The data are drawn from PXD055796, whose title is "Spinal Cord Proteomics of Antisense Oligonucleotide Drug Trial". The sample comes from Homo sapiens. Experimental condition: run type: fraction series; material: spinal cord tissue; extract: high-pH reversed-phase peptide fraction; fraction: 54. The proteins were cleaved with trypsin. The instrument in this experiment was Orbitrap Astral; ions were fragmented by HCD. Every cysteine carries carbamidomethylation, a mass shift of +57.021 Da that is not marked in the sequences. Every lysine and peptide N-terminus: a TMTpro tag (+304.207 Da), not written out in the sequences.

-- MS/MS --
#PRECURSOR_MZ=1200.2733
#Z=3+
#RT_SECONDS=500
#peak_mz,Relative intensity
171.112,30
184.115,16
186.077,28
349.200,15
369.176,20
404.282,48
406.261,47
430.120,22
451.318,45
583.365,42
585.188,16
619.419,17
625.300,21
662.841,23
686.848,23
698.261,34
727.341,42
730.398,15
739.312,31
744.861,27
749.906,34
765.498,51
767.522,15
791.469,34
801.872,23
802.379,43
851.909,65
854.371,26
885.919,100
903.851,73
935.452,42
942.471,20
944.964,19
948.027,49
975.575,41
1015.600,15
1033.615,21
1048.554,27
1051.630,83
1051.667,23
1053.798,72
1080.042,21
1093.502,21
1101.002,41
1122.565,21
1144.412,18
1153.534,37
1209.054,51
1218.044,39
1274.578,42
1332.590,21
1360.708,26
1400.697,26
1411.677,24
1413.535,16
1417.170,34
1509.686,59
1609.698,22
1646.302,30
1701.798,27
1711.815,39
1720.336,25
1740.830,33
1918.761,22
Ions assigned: y1 = 451.318, y7 = 1051.630, b1 = 404.282, b9++ = 686.848, b11++ = 801.872, b12 = 1701.798, b18++ = 1153.534, b19++ = 1218.044, b20++ = 1274.578, b23++ = 1417.170, y7-H2O = 1033.615, b13-H2O++ = 885.919, b14-H2O++ = 935.452, b17-H2O++ = 1101.002, b19-H2O++ = 1209.054, b25-NH3++ = 1509.686, b11++ iso1 = 802.379
Candidate sequences:
1. VNRPGWNEDDDVSVSDESELPTSTTLK - good, 90%
Chemical formula: C141[13C]14H246N36[15N]4O57
Theoretical neutral mass: 3597.7932 Da
Intensity explained: 36%
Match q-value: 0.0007
Protein: Myotubularin-related protein 13 (SBF2, Q86WG5)
Species: Homo sapiens